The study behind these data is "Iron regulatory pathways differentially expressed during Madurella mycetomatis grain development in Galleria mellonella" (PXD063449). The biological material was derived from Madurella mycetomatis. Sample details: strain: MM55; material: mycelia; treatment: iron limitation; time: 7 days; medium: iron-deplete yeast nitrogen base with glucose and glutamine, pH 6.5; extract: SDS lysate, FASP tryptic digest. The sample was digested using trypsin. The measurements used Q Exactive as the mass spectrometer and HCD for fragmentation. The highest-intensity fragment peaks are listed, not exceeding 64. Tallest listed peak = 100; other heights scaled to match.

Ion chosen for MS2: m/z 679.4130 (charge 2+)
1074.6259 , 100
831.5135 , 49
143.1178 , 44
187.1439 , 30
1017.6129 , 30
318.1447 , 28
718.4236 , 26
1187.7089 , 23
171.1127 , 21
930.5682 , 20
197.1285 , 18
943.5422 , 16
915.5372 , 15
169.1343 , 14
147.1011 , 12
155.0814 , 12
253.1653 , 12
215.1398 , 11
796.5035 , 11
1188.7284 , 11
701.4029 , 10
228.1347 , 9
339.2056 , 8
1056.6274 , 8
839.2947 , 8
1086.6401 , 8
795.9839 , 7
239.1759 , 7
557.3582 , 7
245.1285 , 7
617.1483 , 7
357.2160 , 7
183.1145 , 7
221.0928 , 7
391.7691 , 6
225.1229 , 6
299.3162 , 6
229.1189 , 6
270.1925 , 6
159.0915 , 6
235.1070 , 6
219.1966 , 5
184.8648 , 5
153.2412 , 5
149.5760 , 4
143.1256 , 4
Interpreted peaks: 718.4236 (y6), 831.5135 (y7 +I), 930.5682 (y8 +V), 1017.6129 (y9 +S), 1074.6259 (y10 +G), 1187.7089 (y11 +L), 171.1127 (b2 +GL), 796.5035 (b8), 701.4029 (y6-NH3), 1056.6274 (y10-H2O), 143.1178 (a2), 155.0814 (internal PG), 221.0928 (internal GY), 270.1925 (internal IR), 318.1447 (internal PGY)
Peptide: GLLGSVIRPGYIL (confidence 99%)
Error: -1.1 ppm
Intensity explained: 58%
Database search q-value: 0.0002
Source protein: Alpha-aminoadipate reductase (MMYC01_203516, A0A175W7A4)
Residues: 948-960
Species: Madurella mycetomatis
Cleavage: one end was not made by the enzyme
Order not shown by the fragments: G1-L2, P9-L13